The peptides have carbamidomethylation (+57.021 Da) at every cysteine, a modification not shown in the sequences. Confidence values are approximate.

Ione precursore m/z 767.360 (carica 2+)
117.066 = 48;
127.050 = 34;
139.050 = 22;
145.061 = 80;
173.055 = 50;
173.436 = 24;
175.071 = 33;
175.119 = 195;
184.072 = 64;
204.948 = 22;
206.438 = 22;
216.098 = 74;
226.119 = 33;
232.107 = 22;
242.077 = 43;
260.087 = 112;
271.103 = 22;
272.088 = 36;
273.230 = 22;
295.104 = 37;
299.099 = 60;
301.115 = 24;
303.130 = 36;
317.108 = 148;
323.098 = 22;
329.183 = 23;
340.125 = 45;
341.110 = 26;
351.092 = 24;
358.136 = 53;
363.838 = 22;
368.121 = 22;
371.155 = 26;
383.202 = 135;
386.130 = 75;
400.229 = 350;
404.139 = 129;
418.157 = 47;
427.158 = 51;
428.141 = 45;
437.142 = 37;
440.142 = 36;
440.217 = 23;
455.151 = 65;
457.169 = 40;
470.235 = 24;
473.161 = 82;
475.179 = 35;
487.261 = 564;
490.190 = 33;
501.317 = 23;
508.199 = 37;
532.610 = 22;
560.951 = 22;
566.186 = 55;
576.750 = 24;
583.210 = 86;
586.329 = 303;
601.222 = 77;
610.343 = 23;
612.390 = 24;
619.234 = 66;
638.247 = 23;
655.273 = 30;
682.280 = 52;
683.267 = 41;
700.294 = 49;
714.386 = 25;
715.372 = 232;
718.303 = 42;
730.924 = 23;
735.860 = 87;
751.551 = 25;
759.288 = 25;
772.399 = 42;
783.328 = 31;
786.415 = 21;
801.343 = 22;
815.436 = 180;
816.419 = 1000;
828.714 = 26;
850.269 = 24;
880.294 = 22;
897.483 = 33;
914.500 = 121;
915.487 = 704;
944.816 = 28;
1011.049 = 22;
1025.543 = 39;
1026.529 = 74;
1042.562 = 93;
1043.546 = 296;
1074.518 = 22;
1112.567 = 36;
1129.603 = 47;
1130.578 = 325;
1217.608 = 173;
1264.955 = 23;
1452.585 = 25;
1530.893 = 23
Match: GSGDSSQVTQ(deam)VSPQR
Estimated confidence: 0.99
Intensity explained: 71%
Protein: Integrin beta-3 (ITGB3, P05106)
Organism: Homo sapiens
Precursor neutral mass: 1532.705 Da
Order not fixed by the main ion series: G1-S2, G3-D4, P13-Q14
Peak assignments: y1 175.119, y3 400.229, y4 487.261, y5 586.329, y6 715.372, y7 816.419, y8 915.487, y9 1043.546, y10 1130.578, y11 1217.608, b2 145.061, b4 317.108, b5 404.139, b7 619.234, b8 718.303, y3-NH3 383.202, y4-NH3 470.235, y8-H2O 897.483, y9-H2O 1025.543, y10-H2O 1112.567, b2-H2O 127.050, b3-H2O 184.072, b4-H2O 299.099, b5-H2O 386.130, b6-H2O 473.161, b7-H2O 601.222, b8-H2O 700.294, b9-H2O 801.343, a2 117.066, GD internal 173.055, SS internal 175.071, SQ internal 216.098, PQ internal 226.119, SGD-H2O internal 242.077, SGD internal 260.087, SSQ internal 303.130, QVT internal 329.183, DSSQ internal 418.157

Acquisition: Taxonomy: Homo sapiens. The sample: clinical group: histologically normal; time: adult; material: platelets; extract: SDS-PAGE gel protein fractionation; method: gel fractionation, LTQ Orbitrap Elite; fraction: 16. Digest: trypsin. Peptide fragmentation: HCD.